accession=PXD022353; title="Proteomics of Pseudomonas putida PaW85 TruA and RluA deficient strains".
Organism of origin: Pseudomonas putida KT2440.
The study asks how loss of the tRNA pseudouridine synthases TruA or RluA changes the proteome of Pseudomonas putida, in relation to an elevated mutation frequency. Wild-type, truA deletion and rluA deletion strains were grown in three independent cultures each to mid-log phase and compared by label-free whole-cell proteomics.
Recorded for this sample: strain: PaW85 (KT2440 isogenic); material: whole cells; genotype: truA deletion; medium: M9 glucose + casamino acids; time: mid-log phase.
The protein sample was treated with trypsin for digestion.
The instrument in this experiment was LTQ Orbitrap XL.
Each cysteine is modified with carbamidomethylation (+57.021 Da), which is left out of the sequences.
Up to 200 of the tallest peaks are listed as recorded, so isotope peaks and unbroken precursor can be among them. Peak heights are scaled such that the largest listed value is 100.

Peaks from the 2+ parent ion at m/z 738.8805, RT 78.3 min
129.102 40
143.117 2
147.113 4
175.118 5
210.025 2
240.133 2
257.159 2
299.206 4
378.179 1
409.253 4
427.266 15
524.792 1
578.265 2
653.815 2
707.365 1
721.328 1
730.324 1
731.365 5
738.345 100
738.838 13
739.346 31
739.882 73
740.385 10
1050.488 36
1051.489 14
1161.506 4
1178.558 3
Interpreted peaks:
y_1 +K	147.11
y_3 +AC	378.18
y_5 +AE	578.27
y_9	1050.49
y_10 +Q	1178.56
y_11²⁺ +K	653.82
b_3 +AVK	299.21
b_4 +Q	427.27
y_1-H2O	129.10
y_10-NH3	1161.51
b_4-H2O	409.25
a_2	143.12
int(KQ)	257.16
y_9 M+1	1051.49
Proposed peptide: AVKQPEFVAEACK
Match probability: 0.99
Elemental formula: C65H105N17O20S
Error: +1.5 ppm
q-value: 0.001
Taxon: Pseudomonas putida
Observed mass: 1475.746 Da
Order taken from the database: A1-V2, P5-V8, A9-E10, A11-C12